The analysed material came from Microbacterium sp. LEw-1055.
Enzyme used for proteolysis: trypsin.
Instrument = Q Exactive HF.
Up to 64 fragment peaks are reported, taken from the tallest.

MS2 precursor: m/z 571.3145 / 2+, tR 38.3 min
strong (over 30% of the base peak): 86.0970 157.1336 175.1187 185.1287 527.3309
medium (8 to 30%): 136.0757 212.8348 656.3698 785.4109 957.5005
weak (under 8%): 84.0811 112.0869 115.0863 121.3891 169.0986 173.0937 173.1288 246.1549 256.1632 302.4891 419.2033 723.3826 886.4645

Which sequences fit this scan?
LAATEEPALAR
Estimated confidence: secure, 99%

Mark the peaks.
86.0970,imm. L/I
112.0869,imm. R-NH3
157.1336,a(2)
169.0986,PA internal
173.0937,AT internal
175.1187,y(1)
185.1287,b(2)
246.1549,y(2)
256.1632,b(3)
527.3309,y(5)
656.3698,y(6)
785.4109,y(7)
886.4645,y(8)
957.5005,y(9)

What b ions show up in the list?
b2 and b3.